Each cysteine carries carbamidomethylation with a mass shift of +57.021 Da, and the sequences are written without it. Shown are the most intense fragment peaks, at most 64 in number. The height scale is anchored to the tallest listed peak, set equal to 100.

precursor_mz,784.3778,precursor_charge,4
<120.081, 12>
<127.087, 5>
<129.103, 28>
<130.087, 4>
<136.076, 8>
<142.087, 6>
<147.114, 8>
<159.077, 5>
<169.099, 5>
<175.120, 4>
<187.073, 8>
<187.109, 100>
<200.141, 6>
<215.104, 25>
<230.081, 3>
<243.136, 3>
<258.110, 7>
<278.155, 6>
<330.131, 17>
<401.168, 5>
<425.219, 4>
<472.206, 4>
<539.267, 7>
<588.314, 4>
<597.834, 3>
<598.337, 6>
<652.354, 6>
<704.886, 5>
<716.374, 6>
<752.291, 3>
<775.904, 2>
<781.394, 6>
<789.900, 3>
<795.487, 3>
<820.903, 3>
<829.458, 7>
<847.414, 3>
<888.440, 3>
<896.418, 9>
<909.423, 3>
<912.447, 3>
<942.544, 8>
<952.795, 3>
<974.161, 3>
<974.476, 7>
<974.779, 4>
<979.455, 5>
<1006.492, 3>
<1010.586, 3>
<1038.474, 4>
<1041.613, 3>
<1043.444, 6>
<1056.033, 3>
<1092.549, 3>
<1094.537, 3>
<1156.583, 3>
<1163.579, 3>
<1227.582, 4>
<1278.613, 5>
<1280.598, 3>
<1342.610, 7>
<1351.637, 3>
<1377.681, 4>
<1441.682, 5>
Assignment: DVDAAYM(ox)NKVELEAKVDALM(ox)DEINFMK
ID confidence: firm
Modifications: oxidation on M7 and oxidation on M20 | Elemental formula: C135H216N32O47S3 | Precursor error: +5.2 ppm | Explained intensity: 73% | Backbone bonds with an ion: 17 of 26 | Protein match: Keratin, type II cytoskeletal 5 (KRT5, P13647) | Species: Homo sapiens | Neutral mass: 3133.482 Da | Residues the ladder does not order: D1-V2, Y6-K9, E11-E13, A14-K15, A18-M20
Ions assigned:
<120.081, 12> imm(F)
<127.087, 5> none
<129.103, 28> y1-H2O
<130.087, 4> y1-NH3
<136.076, 8> imm(Y)
<142.087, 6> none
<147.114, 8> y1
<159.077, 5> int DA-CO
<169.099, 5> none
<175.120, 4> none
<187.073, 8> int DA
<187.109, 100> a2
<200.141, 6> int AK
<215.104, 25> b2
<230.081, 3> none
<243.136, 3> int EL
<258.110, 7> int DAA
<278.155, 6> y2
<330.131, 17> b3
<401.168, 5> b4
<425.219, 4> y3
<472.206, 4> b5
<539.267, 7> y4
<588.314, 4> none
<597.834, 3> none
<598.337, 6> none
<652.354, 6> y5
<704.886, 5> none
<716.374, 6> none
<752.291, 3> none
<775.904, 2> none
<781.394, 6> y6
<789.900, 3> none
<795.487, 3> none
<820.903, 3> y14++
<829.458, 7> none
<847.414, 3> b15++
<888.440, 3> y22+++
<896.418, 9> y7
<909.423, 3> none
<912.447, 3> none
<942.544, 8> none
<952.795, 3> none
<974.161, 3> none
<974.476, 7> none
<974.779, 4> none
<979.455, 5> y8-CH4SO
<1006.492, 3> y17++
<1010.586, 3> none
<1038.474, 4> none
<1041.613, 3> none
<1043.444, 6> none
<1056.033, 3> y18++
<1092.549, 3> y9-CH4SO
<1094.537, 3> none
<1156.583, 3> none
<1163.579, 3> y10-CH4SO
<1227.582, 4> y10
<1278.613, 5> y11-CH4SO
<1280.598, 3> none
<1342.610, 7> y11
<1351.637, 3> none
<1377.681, 4> y12-CH4SO
<1441.682, 5> y12

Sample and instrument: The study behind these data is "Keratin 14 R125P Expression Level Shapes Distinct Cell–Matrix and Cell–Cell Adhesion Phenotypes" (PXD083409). Origin (species): Homo sapiens. Experimental condition: material: integrin adhesion complexes from keratinocytes; time: 72 h culture; extract: DTBP-crosslinked integrin adhesion complex isolation, in-gel trypsin digestion. Digestion was done with trypsin. MS used: Q Exactive HF.